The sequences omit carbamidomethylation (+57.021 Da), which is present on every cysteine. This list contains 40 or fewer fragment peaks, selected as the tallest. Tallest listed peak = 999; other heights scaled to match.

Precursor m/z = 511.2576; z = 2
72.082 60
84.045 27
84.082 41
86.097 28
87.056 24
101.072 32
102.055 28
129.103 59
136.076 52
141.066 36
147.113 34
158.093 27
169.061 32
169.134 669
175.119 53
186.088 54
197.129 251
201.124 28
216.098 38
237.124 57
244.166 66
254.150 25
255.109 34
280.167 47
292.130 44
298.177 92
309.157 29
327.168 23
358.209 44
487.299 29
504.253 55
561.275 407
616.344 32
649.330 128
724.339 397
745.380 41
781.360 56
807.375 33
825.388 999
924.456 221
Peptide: PVTYGGSQGR
Probability: 0.99
Mods: none; Calculated mass: 1020.4989 Da; Bond coverage: 6 of 9; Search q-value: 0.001; Source protein: Glutamate dehydrogenase (gluD, A0A0B7GUB4); Residues: 178-187; Neutral mass: 1020.501 Da; Order not shown by the fragments: G6-G9
Peaks accounted for:
72.082 60 imm. V
84.045 27 imm. Q-NH3
84.082 41 ?
86.097 28 ?
87.056 24 ?
101.072 32 imm. Q
102.055 28 ?
129.103 59 ?
136.076 52 imm. Y
141.066 36 ?
147.113 34 ?
158.093 27 y1-NH3
169.061 32 ?
169.134 669 a2
175.119 53 y1
186.088 54 int. QG
197.129 251 b2
201.124 28 int. VT
216.098 38 int. SQ
237.124 57 ?
244.166 66 ?
254.150 25 ?
255.109 34 ?
280.167 47 b3-H2O
292.130 44 ?
298.177 92 b3
309.157 29 ?
327.168 23 ?
358.209 44 ?
487.299 29 ?
504.253 55 y5
561.275 407 y6
616.344 32 ?
649.330 128 ?
724.339 397 y7
745.380 41 ?
781.360 56 ?
807.375 33 y8-H2O
825.388 999 y8
924.456 221 y9

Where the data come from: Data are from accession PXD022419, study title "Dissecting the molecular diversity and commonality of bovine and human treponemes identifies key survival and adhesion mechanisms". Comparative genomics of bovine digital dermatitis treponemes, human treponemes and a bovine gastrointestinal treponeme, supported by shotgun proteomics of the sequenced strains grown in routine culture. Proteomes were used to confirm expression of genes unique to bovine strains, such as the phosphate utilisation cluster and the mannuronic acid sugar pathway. Recorded for this sample: organism: Treponema phagedenis; material: cell pellet. Proteins were subjected to digestion with trypsin. What were the spectra measured on? Q Exactive.